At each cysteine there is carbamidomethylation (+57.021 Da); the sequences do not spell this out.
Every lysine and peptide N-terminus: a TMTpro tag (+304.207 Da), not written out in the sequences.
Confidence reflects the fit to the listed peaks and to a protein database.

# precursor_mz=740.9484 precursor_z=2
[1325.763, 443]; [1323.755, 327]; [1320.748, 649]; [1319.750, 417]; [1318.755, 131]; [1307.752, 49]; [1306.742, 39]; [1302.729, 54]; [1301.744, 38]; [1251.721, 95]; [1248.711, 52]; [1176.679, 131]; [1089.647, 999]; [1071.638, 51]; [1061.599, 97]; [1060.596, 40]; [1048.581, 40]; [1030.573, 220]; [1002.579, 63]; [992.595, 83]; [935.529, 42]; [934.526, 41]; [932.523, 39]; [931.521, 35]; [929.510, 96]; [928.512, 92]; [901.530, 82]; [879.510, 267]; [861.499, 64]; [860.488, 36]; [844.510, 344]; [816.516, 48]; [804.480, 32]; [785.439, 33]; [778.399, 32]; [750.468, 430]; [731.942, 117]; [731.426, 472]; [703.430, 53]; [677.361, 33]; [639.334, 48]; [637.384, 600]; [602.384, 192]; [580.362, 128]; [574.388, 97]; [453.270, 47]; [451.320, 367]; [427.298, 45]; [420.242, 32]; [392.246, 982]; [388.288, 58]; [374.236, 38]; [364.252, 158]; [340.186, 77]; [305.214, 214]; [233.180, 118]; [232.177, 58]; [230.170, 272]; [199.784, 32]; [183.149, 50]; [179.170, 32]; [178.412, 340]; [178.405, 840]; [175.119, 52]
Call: SPLELGEK
How sure: 99%
Modified residues: only the fixed ones
Molecular formula: C54[13C]14H115N11[15N]4O20
Calculated mass: 1479.8794 Da
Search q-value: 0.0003
Protein match: NGFI-A-binding protein 2 (NAB2, Q15742)
Species: Homo sapiens
Observed mass: 1479.882 Da
Assigned peaks: 451.320 [y1] | 580.362 [y2] | 637.384 [y3] | 750.468 [y4] | 879.510 [y5] | 992.595 [y6] | 1089.647 [y7] | 392.246 [b1] | 602.384 [b3] | 731.426 [b4] | 844.510 [b5] | 901.530 [b6] | 1030.573 [b7] | 861.499 [y5-18] | 1071.638 [y7-18] | 364.252 [a1] | 574.388 [a3] | 703.430 [a4] | 816.516 [a5] | 1002.579 [a7] | 731.942 [precursor-18^2+] | 340.186 [internal-PLE] | 453.270 [internal-PLEL] | 639.334 [internal-PLELGE] | 305.214 [intact tag]

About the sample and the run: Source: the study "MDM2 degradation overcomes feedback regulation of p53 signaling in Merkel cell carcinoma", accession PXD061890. Taxon: Homo sapiens. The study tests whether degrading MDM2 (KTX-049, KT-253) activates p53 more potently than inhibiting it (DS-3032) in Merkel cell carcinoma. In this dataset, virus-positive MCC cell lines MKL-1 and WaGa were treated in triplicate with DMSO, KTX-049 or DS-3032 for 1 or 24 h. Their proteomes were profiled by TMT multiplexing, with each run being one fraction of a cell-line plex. The proteins were cleaved with trypsin. Fragment spectra were generated by HCD and measured on Orbitrap Fusion Lumos.